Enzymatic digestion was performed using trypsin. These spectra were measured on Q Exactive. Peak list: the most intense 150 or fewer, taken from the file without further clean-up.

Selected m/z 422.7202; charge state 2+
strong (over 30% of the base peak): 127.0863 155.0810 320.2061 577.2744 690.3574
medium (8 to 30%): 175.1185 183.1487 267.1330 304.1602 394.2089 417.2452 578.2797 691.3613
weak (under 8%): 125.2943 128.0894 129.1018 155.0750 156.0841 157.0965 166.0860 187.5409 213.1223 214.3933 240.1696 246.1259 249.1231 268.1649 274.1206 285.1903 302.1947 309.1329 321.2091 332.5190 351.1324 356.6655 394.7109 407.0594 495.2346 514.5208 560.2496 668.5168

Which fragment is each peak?
y1 (175.1185) | y2 (304.1602) | y3 (417.2452) | y4 (577.2744) | y5 (690.3574) | y6++ (394.2089) | b2 (155.0810) | b3 (268.1649) | y4-NH3 (560.2496) | a2 (127.0863) | a3 (240.1696) | int. LC(cam)-CO (246.1259) | int. LC(cam) (274.1206) | a2 13C (128.0894) | b2 13C (156.0841) | y6++ 13C (394.7109) | y4 13C (578.2797) | y5 13C (691.3613)

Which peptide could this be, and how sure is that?
GPLC(cam)LER (confidence 99%)

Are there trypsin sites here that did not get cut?
None present.